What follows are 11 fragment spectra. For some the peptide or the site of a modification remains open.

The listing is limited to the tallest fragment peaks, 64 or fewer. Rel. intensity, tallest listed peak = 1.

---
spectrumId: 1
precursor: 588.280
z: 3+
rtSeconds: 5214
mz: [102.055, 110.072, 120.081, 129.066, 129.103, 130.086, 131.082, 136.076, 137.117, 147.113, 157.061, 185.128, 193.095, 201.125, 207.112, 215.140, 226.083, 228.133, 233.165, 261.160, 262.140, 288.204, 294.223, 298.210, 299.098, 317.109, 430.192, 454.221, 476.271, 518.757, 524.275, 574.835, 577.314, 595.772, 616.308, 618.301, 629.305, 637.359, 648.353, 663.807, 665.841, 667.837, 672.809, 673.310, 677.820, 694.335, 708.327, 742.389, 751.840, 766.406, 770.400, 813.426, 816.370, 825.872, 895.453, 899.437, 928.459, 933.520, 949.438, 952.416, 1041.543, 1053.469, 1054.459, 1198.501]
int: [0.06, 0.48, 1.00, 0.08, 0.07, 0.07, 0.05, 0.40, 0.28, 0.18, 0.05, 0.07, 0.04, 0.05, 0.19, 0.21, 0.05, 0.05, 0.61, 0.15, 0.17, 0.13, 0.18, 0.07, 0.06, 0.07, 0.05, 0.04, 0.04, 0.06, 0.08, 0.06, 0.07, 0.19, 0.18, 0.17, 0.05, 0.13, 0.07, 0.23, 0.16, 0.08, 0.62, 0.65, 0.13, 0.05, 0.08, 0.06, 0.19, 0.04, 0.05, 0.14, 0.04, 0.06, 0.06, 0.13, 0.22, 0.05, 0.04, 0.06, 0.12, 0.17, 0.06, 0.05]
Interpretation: LFSAPGHTEESMTIDK, confident
PTMs: none
Calculated monoisotopic mass: 1761.8244 Da
Backbone bonds with an ion: 8 of 15
Annotation:
immonium F 120.081
y12^2 M+1 673.310
y12^2 672.809
a2 233.165
immonium H 110.072
y12-H2O^2 663.807
int. TI 215.140
y10^2 595.772
y14^2 751.840
y1 147.113
y2 262.140
y9 1053.469
b2 261.160
y13^2 708.327
y1-H2O 129.103
y1-NH3 130.086
immonium E 102.055
y15-H2O^2 816.370
y4 476.271

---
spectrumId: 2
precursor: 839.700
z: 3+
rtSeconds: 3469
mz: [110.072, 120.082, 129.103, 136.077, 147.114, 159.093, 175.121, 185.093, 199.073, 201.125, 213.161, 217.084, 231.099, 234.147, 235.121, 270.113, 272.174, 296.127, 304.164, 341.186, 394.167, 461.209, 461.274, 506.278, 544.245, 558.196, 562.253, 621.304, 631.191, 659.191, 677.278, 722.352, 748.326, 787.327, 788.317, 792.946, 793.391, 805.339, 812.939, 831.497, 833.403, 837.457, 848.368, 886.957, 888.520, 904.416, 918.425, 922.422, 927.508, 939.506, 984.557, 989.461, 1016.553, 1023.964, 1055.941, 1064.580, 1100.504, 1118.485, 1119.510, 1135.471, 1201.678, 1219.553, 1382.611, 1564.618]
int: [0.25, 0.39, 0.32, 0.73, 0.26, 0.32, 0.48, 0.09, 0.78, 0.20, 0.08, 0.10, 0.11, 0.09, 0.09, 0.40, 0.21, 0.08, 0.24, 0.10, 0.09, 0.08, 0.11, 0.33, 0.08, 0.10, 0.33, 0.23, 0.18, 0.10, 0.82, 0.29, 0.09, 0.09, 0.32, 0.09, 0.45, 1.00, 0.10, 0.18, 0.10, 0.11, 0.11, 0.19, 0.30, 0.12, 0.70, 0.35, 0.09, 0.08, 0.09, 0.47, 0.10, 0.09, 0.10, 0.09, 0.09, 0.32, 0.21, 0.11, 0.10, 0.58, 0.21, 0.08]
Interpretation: DTAPSEFSNWYTEALQDEEER, confident
PTMs: none
Calculated monoisotopic mass: 2516.0616 Da
Backbone bonds with an ion: 11 of 20
Annotation:
y6 805.339
y5 677.278
b2-H2O 199.073
immonium Y 136.077
y7 918.425
y10 1219.553
y1 175.121
y8 989.461
b3-H2O 270.113
immonium F 120.082
y4 562.253
y6-NH3 788.317
immonium W 159.093
y2 304.164
y11 1382.611
b10 1135.471
int. TE 231.099
b2 217.084
y6-H2O^2 394.167
y9-H2O 1100.504
int. PS 185.093
b7 748.326
y6-H2O 787.327
int. PSEF 461.209
y4-H2O 544.245

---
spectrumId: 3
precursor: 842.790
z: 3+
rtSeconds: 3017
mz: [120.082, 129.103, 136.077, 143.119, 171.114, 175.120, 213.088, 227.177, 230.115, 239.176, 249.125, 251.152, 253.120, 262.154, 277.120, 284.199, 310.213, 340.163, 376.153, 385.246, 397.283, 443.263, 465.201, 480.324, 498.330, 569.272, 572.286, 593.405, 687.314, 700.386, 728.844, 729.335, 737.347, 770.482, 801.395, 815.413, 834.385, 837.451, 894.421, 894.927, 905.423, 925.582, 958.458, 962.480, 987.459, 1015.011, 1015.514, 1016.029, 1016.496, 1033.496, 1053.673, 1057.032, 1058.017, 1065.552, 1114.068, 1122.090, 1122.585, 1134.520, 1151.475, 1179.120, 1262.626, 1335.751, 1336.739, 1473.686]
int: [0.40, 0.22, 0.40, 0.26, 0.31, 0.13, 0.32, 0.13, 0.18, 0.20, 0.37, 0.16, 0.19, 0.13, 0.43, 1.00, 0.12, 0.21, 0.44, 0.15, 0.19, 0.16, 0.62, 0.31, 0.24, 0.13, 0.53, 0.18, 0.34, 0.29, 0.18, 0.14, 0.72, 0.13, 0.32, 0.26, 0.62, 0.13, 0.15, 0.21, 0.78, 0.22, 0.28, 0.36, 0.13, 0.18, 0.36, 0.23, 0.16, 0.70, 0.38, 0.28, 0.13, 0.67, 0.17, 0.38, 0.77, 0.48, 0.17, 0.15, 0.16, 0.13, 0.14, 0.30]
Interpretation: KGLILTLKGEPGGQTQAFDFYSR, probable
PTMs: none
Calculated monoisotopic mass: 2525.3278 Da
Backbone bonds with an ion: 9 of 22
Annotation:
int. GLI 284.199
y7 905.423
y13^2 737.347
y6 834.385
y4 572.286
y9 1134.520
immonium F 120.082
immonium Y 136.077
b10 1053.673
y5 687.314
y13 1473.686
int. PGGQ 340.163
y16^2 M+1 894.927
int. GLIL 397.283
y16^2 894.421
y2 262.154
y1 175.120
int. PGGQTQ 569.272

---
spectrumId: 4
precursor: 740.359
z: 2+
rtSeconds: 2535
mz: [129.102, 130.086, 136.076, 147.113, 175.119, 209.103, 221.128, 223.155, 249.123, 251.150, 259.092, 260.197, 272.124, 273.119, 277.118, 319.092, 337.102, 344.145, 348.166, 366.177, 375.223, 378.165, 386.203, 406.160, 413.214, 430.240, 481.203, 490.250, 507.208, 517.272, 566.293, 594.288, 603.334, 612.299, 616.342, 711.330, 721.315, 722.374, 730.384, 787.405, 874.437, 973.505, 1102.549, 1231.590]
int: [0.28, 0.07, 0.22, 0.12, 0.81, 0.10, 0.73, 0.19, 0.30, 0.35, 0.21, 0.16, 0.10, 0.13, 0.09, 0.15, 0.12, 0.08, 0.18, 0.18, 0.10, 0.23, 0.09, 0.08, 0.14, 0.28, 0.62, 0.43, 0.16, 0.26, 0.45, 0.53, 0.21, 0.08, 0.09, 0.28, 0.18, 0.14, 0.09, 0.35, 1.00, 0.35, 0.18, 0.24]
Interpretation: TFEEVSGNVSPGTR, confident
PTMs: none
Calculated monoisotopic mass: 1478.7001 Da
Backbone bonds with an ion: 10 of 13
Annotation:
y9 874.437
y1 175.119
a2 221.128
y8 787.405
y10 973.505
b2 249.123
y4 430.240
y5 517.272
y12 1231.590
b3 378.165
int. EE 259.092
y11 1102.549
b4 507.208
y4-NH3 413.214
y7 730.384
y6 616.342
int. FE 277.118
int. FEE 406.160

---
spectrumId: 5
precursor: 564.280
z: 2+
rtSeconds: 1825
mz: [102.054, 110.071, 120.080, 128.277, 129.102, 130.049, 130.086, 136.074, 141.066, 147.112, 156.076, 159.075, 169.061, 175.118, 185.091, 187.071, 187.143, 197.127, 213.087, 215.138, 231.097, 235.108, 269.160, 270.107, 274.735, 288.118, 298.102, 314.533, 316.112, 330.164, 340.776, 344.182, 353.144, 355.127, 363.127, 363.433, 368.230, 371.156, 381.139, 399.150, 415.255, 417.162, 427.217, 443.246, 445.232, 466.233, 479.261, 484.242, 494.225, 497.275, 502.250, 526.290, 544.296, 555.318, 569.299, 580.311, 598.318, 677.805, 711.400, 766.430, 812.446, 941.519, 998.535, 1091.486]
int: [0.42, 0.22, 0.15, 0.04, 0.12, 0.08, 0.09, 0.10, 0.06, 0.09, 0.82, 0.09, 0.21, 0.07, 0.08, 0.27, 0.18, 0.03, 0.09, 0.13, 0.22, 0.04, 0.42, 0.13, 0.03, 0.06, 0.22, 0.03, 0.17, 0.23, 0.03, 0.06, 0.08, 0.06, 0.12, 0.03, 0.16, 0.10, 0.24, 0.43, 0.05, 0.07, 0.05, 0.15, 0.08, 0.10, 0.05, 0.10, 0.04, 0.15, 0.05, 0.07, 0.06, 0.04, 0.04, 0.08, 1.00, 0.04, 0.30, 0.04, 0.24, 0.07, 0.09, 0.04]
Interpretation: EGETITEVIH, confident
PTMs: none
Calculated monoisotopic mass: 1126.5506 Da
Backbone bonds with an ion: 8 of 9
Annotation:
y5 598.318
y1 156.076
b4-H2O 399.150
a1 102.054
y2 269.160
y6 711.400
b2 187.071
y7 812.446
int. TEV 330.164
b3-H2O 298.102
int. ET 231.097
immonium H 110.071
b2-H2O 169.061
int. TI-CO 187.143
b3 316.112
y3 368.230
y4 497.275
int. ITEV 443.246
int. TI 215.138
a2 159.075
int. ET-H2O 213.087
y5-H2O 580.311
b4 417.162
a3 288.118
int. ETI 344.182
y4-H2O 479.261
int. TI-H2O 197.127

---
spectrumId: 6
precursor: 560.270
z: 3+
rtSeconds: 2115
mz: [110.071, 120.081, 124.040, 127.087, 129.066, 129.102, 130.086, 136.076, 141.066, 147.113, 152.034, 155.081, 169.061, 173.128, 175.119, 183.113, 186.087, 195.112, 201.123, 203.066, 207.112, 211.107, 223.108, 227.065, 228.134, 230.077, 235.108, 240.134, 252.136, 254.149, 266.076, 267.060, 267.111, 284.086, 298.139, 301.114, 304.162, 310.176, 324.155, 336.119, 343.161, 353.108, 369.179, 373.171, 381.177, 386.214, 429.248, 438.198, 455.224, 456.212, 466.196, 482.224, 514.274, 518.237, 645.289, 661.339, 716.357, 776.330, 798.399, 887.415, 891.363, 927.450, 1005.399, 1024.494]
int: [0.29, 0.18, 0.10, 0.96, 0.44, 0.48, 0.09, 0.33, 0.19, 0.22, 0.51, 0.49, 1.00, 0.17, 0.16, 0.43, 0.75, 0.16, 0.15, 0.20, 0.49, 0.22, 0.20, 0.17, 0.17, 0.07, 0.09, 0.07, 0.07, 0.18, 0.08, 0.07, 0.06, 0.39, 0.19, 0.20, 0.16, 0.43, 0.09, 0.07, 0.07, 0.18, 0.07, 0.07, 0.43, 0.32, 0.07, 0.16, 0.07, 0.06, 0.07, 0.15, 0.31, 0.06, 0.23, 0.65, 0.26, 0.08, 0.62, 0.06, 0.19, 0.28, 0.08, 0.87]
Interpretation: GQDSLGPPEHFQGGPR, confident
PTMs: none
Calculated monoisotopic mass: 1677.7859 Da
Backbone bonds with an ion: 9 of 15
Annotation:
b2-NH3 169.061
y9 1024.494
b2 186.087
y6 661.339
y7 798.399
int. GPPE 381.177
b3-NH3 284.086
y4 386.214
y5 514.274
immonium H 110.071
y8 927.450
b3 301.114
immonium F 120.081
y1 175.119
int. PPE 324.155
int. GPP 252.136
y8-H2O^2 455.224
int. DSLG 373.171

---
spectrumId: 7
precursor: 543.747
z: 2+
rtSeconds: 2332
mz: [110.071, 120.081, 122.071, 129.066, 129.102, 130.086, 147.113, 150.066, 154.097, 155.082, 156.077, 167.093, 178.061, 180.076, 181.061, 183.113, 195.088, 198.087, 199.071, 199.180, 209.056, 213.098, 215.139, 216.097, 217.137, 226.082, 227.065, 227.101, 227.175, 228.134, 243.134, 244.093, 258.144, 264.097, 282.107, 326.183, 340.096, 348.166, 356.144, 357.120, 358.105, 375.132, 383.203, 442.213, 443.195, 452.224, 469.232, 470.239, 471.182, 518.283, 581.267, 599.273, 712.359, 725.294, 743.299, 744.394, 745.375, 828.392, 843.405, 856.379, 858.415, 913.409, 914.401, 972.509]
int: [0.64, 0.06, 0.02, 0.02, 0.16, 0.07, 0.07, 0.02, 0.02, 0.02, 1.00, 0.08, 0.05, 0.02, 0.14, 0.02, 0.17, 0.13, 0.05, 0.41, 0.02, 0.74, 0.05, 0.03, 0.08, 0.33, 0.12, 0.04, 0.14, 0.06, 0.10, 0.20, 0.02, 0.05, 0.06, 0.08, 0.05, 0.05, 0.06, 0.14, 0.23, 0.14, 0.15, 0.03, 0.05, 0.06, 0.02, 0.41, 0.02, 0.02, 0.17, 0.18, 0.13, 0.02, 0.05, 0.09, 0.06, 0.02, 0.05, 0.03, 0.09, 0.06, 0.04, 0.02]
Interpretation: QDMLESGLGH, confident
PTMs: none
Calculated monoisotopic mass: 1085.4812 Da
Backbone bonds with an ion: 8 of 9
Annotation:
y1 156.077
y2 213.098
immonium H 110.071
y5 470.239
b2-H2O 226.082
b3-NH3 358.105
b2 244.093
y6 599.273
y2-H2O 195.088
y6-H2O 581.267
y4 383.203
b3 375.132
b3-H2O 357.120
y7 712.359
b2-NH3 227.065
int. LE 243.134
y3 326.183
y5-H2O 452.224
b9-H2O 913.409
int. GLG 228.134
int. LE-CO 215.139
b7-H2O 743.299
y8 843.405
b9-NH3 914.401
a2 216.097
b8-H2O 856.379
int. SGL 258.144
b4-NH3 471.182

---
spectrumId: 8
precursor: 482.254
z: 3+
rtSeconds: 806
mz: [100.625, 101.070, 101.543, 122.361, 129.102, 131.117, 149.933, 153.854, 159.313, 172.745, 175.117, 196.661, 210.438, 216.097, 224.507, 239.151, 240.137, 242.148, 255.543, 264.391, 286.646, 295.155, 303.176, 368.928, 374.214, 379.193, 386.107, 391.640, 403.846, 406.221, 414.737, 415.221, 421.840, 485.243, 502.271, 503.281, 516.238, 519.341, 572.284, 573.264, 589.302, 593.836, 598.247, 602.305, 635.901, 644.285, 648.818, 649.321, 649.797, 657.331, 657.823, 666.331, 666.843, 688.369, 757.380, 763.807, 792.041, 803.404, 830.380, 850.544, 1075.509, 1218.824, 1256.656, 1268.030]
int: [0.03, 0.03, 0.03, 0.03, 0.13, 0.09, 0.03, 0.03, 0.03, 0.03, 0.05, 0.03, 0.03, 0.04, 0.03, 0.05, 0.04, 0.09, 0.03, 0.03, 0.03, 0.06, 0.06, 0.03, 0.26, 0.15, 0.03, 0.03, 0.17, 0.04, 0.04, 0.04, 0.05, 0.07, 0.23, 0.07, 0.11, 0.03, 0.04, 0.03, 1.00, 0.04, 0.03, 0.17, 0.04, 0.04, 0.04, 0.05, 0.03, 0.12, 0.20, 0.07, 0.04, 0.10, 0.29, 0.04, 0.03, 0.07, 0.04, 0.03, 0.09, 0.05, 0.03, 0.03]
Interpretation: LQKSGQDVSQAQR, confident
PTMs: none
Calculated monoisotopic mass: 1443.7430 Da
Backbone bonds with an ion: 10 of 12
Annotation:
y5 589.302
b7 757.380
y3 374.214
y4 502.271
y12-NH3^2 657.823
y11^2 602.305
b7^2 379.193
y12-H2O^2 657.331
y6 688.369
b2 242.148
y10 1075.509
y4-NH3 485.243
y12^2 666.331
y7 803.404
y5^2 295.155
y2 303.176
y1 175.117
int. SQ 216.097
y5-NH3^2 286.646
immonium Q 101.070

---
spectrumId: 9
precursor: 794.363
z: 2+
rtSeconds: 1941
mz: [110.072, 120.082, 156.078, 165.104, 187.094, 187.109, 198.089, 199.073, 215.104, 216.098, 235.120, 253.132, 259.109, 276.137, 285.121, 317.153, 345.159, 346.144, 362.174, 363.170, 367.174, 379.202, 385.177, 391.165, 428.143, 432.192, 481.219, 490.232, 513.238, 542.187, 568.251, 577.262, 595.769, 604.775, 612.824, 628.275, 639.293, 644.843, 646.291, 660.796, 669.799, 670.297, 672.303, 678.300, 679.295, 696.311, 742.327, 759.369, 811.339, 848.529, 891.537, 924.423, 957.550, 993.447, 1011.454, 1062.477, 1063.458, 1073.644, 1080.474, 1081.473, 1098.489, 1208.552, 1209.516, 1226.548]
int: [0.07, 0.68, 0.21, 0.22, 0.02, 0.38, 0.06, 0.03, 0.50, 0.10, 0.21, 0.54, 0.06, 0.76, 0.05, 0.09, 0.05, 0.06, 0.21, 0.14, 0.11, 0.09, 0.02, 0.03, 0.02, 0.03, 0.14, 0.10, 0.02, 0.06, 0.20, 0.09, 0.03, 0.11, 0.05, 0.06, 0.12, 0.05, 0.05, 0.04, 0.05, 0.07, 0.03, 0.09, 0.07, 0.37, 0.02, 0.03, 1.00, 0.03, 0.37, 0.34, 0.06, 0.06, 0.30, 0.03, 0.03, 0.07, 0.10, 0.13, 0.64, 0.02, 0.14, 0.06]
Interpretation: DVFQSSLDGASNNPH, confident
PTMs: none
Calculated monoisotopic mass: 1586.6961 Da
Backbone bonds with an ion: 13 of 14
Annotation:
y8 811.339
int. FQ 276.137
immonium F 120.082
y11 1098.489
y2 253.132
b2 215.104
a2 187.109
y7 696.311
y9 924.423
y10 1011.454
y2-H2O 235.120
b3 362.174
y1 156.078
y5 568.251
y12-NH3 1209.516
y4 481.219
int. FQS 363.170
y11-H2O M+1 1081.473
y6 639.293
y3 367.174
y12-H2O^2 604.775
b4 490.232
y11-H2O 1080.474
int. QS 216.098
b5 577.262
y7-H2O 678.300
immonium H 110.072
y12 1226.548
y10-H2O 993.447
int. QS-H2O 198.089
int. FQS-H2O 345.159
b6-H2O 646.291
b7-H2O 759.369

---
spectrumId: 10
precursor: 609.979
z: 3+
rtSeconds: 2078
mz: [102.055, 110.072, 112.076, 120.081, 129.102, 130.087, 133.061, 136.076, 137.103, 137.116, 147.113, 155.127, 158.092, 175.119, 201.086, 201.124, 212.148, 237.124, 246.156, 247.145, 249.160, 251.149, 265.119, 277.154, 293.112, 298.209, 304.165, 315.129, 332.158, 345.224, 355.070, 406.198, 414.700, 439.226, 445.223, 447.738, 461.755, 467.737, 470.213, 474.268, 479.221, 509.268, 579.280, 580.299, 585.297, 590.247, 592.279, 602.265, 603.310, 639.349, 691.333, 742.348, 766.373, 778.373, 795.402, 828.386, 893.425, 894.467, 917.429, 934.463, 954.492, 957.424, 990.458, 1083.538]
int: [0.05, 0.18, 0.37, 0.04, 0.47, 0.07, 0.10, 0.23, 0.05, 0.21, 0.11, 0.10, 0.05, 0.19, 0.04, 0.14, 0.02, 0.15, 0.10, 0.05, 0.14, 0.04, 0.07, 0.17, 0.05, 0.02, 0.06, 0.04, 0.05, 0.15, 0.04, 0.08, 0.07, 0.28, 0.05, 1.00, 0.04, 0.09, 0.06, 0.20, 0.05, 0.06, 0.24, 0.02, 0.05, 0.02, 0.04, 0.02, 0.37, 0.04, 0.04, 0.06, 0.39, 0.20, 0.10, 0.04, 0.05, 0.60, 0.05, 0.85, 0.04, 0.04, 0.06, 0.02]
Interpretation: [Carbamyl]-IYKGVSWGKYEEPTK, possible
Annotation:
y7^2 447.738
b8 934.463
y7 894.467
a1 129.102
y6 766.373
y5 603.310
b7^2 439.226
immonium Y 136.076
y1 147.113
b8^2 467.737
y1-NH3 130.087
immonium E 102.055
y5-H2O 585.297

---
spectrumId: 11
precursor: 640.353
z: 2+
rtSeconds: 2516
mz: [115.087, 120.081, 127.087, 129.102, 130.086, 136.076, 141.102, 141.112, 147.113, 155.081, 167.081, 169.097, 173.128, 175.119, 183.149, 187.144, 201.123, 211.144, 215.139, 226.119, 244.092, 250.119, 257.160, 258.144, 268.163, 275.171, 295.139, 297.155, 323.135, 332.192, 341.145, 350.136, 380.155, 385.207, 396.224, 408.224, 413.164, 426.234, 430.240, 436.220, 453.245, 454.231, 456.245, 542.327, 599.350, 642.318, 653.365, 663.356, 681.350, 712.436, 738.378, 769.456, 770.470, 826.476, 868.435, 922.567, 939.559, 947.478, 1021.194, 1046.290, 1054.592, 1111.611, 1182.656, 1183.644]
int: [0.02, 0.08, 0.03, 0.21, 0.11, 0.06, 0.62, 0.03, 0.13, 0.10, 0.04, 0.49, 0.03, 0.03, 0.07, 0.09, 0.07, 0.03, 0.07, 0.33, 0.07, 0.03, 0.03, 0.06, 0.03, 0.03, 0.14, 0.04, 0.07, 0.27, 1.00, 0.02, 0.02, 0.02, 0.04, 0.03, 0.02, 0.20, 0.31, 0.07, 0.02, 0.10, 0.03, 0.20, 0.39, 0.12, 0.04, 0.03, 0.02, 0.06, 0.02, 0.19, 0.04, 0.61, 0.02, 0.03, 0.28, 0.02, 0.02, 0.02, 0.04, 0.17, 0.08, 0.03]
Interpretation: PAGDIGGLGPLGQK, confident
PTMs: none
Calculated monoisotopic mass: 1278.6932 Da
Backbone bonds with an ion: 12 of 13
Annotation:
b4 341.145
a2 141.102
y9 826.476
b2 169.097
y6 599.350
b3 226.119
y10 939.559
y3 332.192
y1-H2O 129.102
y5 542.327
a5 426.234
y8 769.456
y12 1111.611
y1 147.113
y1-NH3 130.086
b5 454.231
int. GP 155.081
y13 1182.656
int. AGD 244.092
b4-H2O 323.135
b5-H2O 436.220
int. PL-CO 183.149
y2-NH3 258.144
y7 712.436
y11 1054.592
int. PLGQ 396.224
a8 653.365
y2-H2O 257.160
int. LGP 268.163
y2 275.171
int. GP-CO 127.087
int. PL 211.144
b9 738.378
b8 681.350

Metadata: The sample originates from Homo sapiens. Fragmentation method: HCD.